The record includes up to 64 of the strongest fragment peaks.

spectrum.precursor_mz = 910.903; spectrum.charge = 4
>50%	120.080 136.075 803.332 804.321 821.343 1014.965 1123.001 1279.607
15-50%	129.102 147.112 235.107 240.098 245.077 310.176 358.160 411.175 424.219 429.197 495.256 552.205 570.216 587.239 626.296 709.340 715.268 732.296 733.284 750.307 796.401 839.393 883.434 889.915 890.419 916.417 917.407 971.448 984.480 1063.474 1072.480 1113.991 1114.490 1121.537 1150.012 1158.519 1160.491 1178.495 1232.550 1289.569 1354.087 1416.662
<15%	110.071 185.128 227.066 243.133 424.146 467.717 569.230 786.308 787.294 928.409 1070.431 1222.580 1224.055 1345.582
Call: QQDNTYAIEDFATDSYTNFHGTHTSGIMAGGYK, secure, 99%
Modified residues: none
Theoretical neutral mass: 3639.5849 Da
Share of listed intensity explained: 88%
Bond coverage: 25 of 32
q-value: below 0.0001
Measured neutral mass: 3639.583 Da
Matched peaks: H immonium (110.071), F immonium (120.080), y1-H2O (129.102), Y immonium (136.075), y1 (147.112), internal AI (185.128), internal ED-H2O (227.066), internal YA (235.107), b2-NH3 (240.098), internal IE (243.133), internal ED (245.077), y2 (310.176), internal IED (358.160), y4 (424.219), internal AIED (429.197), y5 (495.256), b5-H2O (569.230), b5-NH3 (570.216), b5 (587.239), y6 (626.296), b6-H2O (732.296), b6-NH3 (733.284), b6 (750.307), y8 (796.401), b7-H2O (803.332), b7-NH3 (804.321), b7 (821.343), y16^2+ (839.393), y9 (883.434), y17^2+ (889.915), y17^2+ iso1 (890.419), b8-H2O (916.417), b8-NH3 (917.407), y18^2+ (971.448), y10 (984.480), y19^2+ (1014.965), b9 (1063.474), y20^2+ (1072.480), y21-H2O^2+ (1113.991), y21-NH3^2+ (1114.490), y11 (1121.537), y21^2+ (1123.001), y22-NH3^2+ (1150.012), y22^2+ (1158.519), b10-H2O (1160.491), b10 (1178.495), y12 (1222.580), y13 (1279.607), y24^2+ (1289.569), y25-NH3^2+ (1345.582), y25^2+ (1354.087), y14 (1416.662)

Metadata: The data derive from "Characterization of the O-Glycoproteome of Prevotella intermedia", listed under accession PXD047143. organism=Prevotella intermedia ATCC 25611 = DSM 20706. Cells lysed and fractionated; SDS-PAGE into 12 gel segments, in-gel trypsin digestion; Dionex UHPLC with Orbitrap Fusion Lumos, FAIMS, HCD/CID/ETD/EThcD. The sample: strain: ATCC 25611. The digest was prepared with trypsin. For these measurements the instrument was Orbitrap Fusion Lumos.